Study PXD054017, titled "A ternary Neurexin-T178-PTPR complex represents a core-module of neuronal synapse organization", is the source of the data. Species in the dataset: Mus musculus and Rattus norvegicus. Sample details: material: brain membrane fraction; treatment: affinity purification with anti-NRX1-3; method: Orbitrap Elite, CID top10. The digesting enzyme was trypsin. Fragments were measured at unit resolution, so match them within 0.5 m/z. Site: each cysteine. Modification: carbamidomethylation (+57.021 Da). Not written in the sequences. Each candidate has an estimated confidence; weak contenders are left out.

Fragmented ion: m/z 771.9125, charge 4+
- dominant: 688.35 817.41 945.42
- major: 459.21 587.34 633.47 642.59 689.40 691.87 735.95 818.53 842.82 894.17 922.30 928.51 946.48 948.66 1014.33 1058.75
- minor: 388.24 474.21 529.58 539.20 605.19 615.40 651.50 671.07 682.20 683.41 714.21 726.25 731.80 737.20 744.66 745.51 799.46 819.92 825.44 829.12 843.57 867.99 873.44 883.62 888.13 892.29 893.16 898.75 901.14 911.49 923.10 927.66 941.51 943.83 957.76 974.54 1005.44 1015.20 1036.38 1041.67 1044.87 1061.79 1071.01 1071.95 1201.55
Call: LLQLKSEEMQTVQQEQILQETQALQK
Match probability: 0.99
Theoretical neutral mass: 3083.6173 Da; Matched intensity: 41%; Backbone bonds with an ion: 13 of 25; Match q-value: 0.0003; Residues whose order the peaks leave open: L1-S6, M9-T11, E15-Q16, L24-K26
Assignments: 388.24: y3, 459.21: y4, 587.34: y5, 688.35: y6, 817.41: y7, 945.42: y8, 842.82: y14++, 1201.55: y20++, 683.41: b6, 941.51: b8, 651.50: b11++, 829.12: b14++, 957.76: b16++, 1014.33: b17++, 1071.01: b18++, 819.92: b14-H2O++, 689.40: y6 M+1, 818.53: y7 M+1, 946.48: y8 M+1